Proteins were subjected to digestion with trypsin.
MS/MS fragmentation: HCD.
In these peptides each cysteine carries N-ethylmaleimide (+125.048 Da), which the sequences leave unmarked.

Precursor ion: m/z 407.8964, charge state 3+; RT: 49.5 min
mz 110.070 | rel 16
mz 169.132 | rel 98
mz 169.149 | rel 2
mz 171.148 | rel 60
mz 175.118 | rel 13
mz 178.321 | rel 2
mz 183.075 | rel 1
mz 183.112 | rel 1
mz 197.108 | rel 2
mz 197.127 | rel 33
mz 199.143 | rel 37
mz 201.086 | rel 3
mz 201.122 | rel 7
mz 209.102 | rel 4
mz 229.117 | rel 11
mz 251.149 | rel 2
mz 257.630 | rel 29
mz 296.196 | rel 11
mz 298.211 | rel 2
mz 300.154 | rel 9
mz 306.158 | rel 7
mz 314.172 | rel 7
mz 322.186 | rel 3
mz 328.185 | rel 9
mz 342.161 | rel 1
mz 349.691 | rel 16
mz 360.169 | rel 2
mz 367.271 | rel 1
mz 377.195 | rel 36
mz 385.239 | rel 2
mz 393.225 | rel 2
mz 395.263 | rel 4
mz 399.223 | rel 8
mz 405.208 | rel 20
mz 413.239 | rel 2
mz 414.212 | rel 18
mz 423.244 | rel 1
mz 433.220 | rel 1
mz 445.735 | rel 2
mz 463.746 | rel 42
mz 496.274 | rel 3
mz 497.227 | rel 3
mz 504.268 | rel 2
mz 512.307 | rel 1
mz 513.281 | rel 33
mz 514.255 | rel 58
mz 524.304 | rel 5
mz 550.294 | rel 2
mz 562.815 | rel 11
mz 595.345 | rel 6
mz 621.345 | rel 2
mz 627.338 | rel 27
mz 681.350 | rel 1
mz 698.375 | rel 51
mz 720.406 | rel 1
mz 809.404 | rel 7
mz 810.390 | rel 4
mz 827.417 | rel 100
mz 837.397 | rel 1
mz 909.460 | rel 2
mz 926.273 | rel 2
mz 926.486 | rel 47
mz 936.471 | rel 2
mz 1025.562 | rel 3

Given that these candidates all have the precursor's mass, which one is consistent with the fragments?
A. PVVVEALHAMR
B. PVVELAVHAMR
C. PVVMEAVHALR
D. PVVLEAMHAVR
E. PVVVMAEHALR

A
Matches among the b and y ions: 22 for A, 14 for B, 8 for C, 8 for D and 11 for E.

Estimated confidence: 99%
Labelled peaks: 110.070 (H immonium) | 169.132 (a2+) | 171.148 (internal VV-CO) | 175.118 (y1+) | 183.075 (internal EA-H2O) | 197.127 (b2+) | 199.143 (internal VV) | 201.086 (internal EA) | 201.122 (internal VE-CO) | 209.102 (internal HA) | 229.117 (internal VE) | 251.149 (internal LH) | 257.630 (y4++) | 296.196 (b3+) | 298.211 (internal VVV) | 300.154 (internal VEA) | 306.158 (y2+) | 314.172 (y5++) | 322.186 (internal ALH) | 328.185 (internal VVE) | 349.691 (y6++) | 360.169 (y3-NH3+) | 367.271 (a4+) | 377.195 (y3+) | 393.225 (internal ALHA) | 395.263 (b4+) | 399.223 (internal VVEA) | 405.208 (y7-H2O++) | 413.239 (internal VEAL) | 414.212 (y7++) | 423.244 (b8++) | 463.746 (y8++) | 497.227 (y4-NH3+) | 513.281 (y9++) | 514.255 (y4+) | 524.304 (b5+) | 562.815 (y10++) | 595.345 (b6+) | 627.338 (y5+) | 681.350 (y6-NH3+) | 698.375 (y6+) | 809.404 (y7-H2O+) | 810.390 (y7-NH3+) | 827.417 (y7+) | 909.460 (y8-NH3+) | 926.486 (y8+) | 1025.562 (y9+)